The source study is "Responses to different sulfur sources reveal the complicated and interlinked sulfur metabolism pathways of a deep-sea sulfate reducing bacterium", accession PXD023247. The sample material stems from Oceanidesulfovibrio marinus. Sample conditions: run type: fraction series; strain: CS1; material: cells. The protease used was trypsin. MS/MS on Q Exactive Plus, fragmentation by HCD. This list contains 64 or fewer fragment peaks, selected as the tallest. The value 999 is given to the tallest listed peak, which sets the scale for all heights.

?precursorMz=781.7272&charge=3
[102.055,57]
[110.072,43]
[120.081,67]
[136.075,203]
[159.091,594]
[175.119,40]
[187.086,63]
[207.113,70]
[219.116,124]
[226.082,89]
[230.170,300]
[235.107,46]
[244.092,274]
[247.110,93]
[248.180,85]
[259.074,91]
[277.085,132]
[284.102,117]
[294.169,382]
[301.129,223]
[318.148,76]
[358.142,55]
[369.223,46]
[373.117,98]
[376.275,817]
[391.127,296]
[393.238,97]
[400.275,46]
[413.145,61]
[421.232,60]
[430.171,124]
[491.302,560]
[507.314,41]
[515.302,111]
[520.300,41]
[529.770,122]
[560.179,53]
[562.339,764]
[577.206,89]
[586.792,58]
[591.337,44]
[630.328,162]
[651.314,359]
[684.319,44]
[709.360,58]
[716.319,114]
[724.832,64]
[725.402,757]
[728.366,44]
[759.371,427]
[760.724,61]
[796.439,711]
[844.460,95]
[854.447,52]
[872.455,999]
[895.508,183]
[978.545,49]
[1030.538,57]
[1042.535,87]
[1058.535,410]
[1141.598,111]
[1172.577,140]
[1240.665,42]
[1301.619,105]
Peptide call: [TMT6plex]-GLDDEIWNEM[Oxidation]VAYADK[TMT6plex] - 0.99
Molecular formula: C98[13C]8H161N21[15N]2O34S; Monoisotopic mass: 2342.1506 Da; Mass error: +3.9 ppm; Share of listed intensity explained: 80%; Residues the ladder does not order: G1-L2
Marked peaks:
y1: 376.275
y2: 491.302
y3: 562.339
y4: 725.402
y5: 796.439
y6: 895.508
y7: 1042.535
b2: 400.275
b3: 515.302
b4: 630.328
b5: 759.371
b6: 872.455
b7: 1058.535
b8: 1172.577
b9: 1301.619
y7-CH4SO: 978.545
b6-H2O: 854.447
a6: 844.460
a7: 1030.538
int. AY-CO: 207.113
int. M[Oxidation]V-CO: 219.116
int. NE-H2O: 226.082
int. AY: 235.107
int. NE: 244.092
int. M[Oxidation]V: 247.110
int. EM[Oxidation]-H2O: 259.074
int. EM[Oxidation]: 277.085
int. WN: 301.129
int. M[Oxidation]VA: 318.148
int. NEM[Oxidation]-H2O: 373.117
int. NEM[Oxidation]: 391.127
int. WNE: 430.171
int. WNEM[Oxidation]: 577.206
imm(E): 102.055
imm(Y): 136.075
imm(W): 159.091
tag ion: 230.170